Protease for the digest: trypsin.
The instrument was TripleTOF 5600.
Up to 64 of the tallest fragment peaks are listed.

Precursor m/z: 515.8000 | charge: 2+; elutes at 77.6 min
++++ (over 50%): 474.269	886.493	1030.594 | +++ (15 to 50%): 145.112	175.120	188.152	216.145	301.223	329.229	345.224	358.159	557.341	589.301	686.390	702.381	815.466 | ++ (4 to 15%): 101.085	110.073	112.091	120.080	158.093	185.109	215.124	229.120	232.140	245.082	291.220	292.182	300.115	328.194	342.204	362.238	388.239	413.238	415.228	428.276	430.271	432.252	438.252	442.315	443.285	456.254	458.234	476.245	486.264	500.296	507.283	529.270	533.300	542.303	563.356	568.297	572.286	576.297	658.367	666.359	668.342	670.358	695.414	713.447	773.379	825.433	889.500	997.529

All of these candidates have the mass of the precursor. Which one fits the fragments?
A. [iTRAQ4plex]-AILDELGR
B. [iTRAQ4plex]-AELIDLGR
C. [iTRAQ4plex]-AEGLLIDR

Selected: A, [iTRAQ4plex]-AILDELGR. Tally of matched b and y ions: 12 for A, 6 for B and 3 for C.

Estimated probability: 0.99
Interpreted peaks:
mz,ion
158.093,y1-NH3
175.120,y1
188.152,a1
216.145,b1
229.120,y4-NH3^2+
232.140,y2
328.194,y3-NH3
329.229,b2
342.204,int ILD
345.224,y3
358.159,int LDE
442.315,b3
456.254,y4-H2O
474.269,y4
507.283,parent-NH3^2+
557.341,b4
589.301,y5
686.390,b5
702.381,y6
815.466,y7